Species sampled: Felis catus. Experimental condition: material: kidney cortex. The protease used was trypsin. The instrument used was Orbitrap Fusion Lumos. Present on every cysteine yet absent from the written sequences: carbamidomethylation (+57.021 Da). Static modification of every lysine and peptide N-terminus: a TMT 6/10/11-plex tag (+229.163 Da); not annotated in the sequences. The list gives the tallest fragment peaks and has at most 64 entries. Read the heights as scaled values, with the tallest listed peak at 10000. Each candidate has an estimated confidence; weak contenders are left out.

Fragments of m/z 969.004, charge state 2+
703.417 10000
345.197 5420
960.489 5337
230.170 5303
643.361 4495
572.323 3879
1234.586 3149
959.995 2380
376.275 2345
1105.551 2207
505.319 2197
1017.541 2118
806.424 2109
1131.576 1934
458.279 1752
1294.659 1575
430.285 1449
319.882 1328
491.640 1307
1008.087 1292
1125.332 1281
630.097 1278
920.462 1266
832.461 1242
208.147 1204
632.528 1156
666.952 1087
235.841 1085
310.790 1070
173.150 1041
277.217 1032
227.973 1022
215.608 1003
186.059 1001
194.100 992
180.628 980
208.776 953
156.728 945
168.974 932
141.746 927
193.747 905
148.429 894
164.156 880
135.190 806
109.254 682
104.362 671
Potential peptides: {"DINAYNGQEPTEK": "99%"}
Bonds covered: 10 of 12
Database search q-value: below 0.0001
Source protein: Peroxiredoxin-6 (PRDX6, A0ABI7WE97)
Position in protein: 107-119
Organism: Felis catus
Order not fixed by the main ion series: G7-Q8, P10-T11
Explained peaks: [(230.17, "intact tag"), (345.20, "b1"), (376.28, "y1"), (430.29, "a2"), (458.28, "b2"), (505.32, "y2"), (572.32, "b3"), (643.36, "b4"), (703.42, "y4"), (806.42, "b5"), (832.46, "y5"), (920.46, "b6"), (960.00, "precursor-H2O(2+)"), (960.49, "precursor-NH3(2+)"), (1017.54, "y7"), (1105.55, "b8"), (1131.58, "y8"), (1234.59, "b9")]